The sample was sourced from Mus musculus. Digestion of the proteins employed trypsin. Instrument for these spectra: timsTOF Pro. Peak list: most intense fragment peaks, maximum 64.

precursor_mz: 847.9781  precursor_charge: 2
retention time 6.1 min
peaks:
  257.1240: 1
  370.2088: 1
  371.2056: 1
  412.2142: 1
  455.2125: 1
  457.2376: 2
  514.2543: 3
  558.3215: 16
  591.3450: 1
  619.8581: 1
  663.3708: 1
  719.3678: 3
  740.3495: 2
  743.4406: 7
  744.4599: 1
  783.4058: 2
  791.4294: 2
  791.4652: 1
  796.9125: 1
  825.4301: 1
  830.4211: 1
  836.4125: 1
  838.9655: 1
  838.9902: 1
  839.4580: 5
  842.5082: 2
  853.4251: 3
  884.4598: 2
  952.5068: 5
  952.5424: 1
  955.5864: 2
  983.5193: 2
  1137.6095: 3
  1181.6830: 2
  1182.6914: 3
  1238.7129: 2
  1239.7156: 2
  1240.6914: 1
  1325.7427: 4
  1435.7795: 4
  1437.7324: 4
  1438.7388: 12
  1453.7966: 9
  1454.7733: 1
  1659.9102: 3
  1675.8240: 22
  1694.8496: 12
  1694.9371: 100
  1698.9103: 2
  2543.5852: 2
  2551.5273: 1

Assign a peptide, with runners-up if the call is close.
LQQSGPELVK(cam)PGASVK [highly likely]

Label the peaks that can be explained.
558.3215 y6, 743.4406 y7, 842.5082 y8, 955.5864 y9, 1181.6830 y11, 591.3450 y11 2+, 1238.7129 y12, 619.8581 y12 2+, 1325.7427 y13, 663.3708 y13 2+, 1453.7966 y14, 791.4294 y15 2+, 370.2088 b3, 457.2376 b4, 514.2543 b5, 740.3495 b7, 853.4251 b8, 952.5068 b9, 1137.6095 b10, 1435.7795 y14-H2O, 836.4125 b8-NH3, 838.9655 parent-H2O 2+, 839.4580 parent-NH3 2+, 1694.9371 parent, 412.2142 internal-PGASV, 1239.7156 y12 iso1

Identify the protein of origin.
Ig heavy chain V region AC38 205.12 (P06330), residues 4 to 19; number of other genes with the same peptide: 24.